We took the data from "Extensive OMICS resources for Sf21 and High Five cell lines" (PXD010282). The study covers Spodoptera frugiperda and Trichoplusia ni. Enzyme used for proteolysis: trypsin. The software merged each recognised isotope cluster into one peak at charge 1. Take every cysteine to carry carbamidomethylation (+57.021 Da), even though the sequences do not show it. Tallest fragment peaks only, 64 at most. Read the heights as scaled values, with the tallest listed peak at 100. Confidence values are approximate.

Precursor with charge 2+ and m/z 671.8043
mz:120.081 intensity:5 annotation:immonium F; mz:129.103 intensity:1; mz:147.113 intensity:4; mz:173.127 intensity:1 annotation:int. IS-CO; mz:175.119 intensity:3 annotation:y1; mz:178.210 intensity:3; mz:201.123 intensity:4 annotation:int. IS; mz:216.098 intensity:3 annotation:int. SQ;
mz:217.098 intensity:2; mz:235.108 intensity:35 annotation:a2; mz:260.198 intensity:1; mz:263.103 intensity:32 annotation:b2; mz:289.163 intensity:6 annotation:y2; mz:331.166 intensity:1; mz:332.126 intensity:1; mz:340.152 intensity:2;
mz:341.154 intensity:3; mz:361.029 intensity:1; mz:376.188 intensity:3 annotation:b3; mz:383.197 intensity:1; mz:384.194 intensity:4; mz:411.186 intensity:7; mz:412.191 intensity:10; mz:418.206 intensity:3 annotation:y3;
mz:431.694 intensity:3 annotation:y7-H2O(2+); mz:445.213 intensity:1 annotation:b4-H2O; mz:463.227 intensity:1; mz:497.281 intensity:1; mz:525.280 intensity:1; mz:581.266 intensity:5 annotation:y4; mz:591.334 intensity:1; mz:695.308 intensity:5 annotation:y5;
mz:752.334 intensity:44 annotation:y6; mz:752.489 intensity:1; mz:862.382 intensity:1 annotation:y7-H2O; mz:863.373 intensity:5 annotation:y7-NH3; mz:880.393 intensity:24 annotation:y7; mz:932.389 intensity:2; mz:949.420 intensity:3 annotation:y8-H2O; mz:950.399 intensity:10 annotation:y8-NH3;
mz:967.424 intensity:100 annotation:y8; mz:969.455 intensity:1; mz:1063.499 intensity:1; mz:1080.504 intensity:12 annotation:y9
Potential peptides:
* N(deam)FISQGNYENR [very strong, 98%]
Modified residues: deamidation on N1
Formula: C57H83N17O21
Mass error: -0.7 ppm
Intensity explained: 86%
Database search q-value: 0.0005
Neutral mass: 1341.594 Da
Order taken from the database: N1-F2